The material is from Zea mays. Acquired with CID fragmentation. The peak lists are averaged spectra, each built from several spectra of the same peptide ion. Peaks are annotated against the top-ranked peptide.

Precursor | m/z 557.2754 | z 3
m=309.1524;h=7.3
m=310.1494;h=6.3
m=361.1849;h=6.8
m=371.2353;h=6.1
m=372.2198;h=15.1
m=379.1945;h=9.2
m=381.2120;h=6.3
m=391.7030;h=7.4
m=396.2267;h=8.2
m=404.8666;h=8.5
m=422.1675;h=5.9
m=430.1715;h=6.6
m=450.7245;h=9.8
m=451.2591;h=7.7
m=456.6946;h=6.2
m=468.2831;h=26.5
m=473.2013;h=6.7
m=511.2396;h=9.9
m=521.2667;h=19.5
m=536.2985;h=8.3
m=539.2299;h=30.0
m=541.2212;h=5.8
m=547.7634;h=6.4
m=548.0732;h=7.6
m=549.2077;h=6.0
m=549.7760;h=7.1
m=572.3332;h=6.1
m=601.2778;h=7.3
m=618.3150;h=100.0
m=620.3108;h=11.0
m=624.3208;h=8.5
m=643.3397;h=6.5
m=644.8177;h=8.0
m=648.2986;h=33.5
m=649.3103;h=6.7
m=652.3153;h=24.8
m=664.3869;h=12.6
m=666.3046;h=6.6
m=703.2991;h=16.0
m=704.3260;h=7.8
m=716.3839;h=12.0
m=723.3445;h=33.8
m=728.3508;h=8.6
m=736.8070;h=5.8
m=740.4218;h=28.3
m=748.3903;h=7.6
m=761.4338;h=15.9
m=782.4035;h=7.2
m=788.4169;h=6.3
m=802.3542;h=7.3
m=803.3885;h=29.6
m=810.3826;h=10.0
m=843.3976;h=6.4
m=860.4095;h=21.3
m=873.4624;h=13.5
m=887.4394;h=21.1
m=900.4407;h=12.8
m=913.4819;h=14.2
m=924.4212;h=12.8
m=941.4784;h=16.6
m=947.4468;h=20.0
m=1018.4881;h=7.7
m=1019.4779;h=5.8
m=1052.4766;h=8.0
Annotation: 309.1524: internal PPN, 361.1849: b3-H2O, 379.1945: b3, 511.2396: a4, 521.2667: y4, 539.2299: b4, 601.2778: y5-NH3, 618.3150: y5, 624.3208: a5, 652.3153: b5, 723.3445: b6, 803.3885: y7, 810.3826: b7, 843.3976: y8-NH3, 860.4095: y8, 924.4212: b9, 947.4468: y9, 1018.4881: y10, 1019.4779: y10 13C, 1052.4766: b10
Best hit: HIQC[+57.0215]IASGGQPPNYK (high)
Explained intensity: 45% | Order not fixed by the main ion series: H1-Q3, P12-K15